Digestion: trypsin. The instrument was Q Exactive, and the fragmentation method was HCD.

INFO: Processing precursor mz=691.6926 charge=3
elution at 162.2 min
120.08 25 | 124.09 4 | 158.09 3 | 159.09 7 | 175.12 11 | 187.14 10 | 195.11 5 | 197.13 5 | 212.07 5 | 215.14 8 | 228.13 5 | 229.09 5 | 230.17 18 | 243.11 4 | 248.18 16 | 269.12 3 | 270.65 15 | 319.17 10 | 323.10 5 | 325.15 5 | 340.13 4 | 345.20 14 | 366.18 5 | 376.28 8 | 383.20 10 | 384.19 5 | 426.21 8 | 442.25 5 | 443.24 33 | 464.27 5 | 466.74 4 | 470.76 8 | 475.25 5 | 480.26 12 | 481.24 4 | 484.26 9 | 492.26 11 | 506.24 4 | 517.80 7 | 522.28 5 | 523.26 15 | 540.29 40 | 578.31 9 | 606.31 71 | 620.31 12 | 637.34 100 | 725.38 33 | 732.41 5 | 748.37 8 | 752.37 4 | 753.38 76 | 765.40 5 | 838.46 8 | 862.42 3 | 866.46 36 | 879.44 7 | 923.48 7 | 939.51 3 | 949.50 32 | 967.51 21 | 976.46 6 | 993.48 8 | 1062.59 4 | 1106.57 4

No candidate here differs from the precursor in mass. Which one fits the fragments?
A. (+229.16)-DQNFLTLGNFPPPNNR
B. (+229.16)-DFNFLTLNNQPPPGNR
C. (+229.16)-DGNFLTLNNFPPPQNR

(+229.16)-DFNFLTLNNQPPPGNR, choice B. Tally of matched b and y ions: 2 for A, 17 for B and 2 for C.

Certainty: 99%
Peak labels: 120.08 Imm-F, 158.09 y1-NH3, 175.12 y1, 187.14 internal-LT-CO, 195.11 internal-PP, 197.13 internal-LT-H2O, 215.14 internal-LT, 228.13 internal-LN, 229.09 internal-NN, 230.17 whole tag, 243.11 internal-NQ, 269.12 internal-PGN, 270.65 y5(2+), 319.17 y6(2+), 345.20 b1, 366.18 internal-PPGN, 383.20 y7(2+), 426.21 y4-NH3, 443.24 y4, 464.27 a2, 492.26 b2, 523.26 y5-NH3, 540.29 y5, 578.31 a3, 606.31 b3, 620.31 y6-NH3, 637.34 y6, 725.38 y13-H2O(2+), 748.37 y7-NH3, 753.38 b4, 765.40 y7, 838.46 a5, 862.42 y8-NH3, 866.46 b5, 879.44 y8, 939.51 a6, 949.50 b6-H2O, 967.51 b6, 976.46 y9-NH3, 993.48 y9, 1062.59 b7-H2O, 1106.57 y10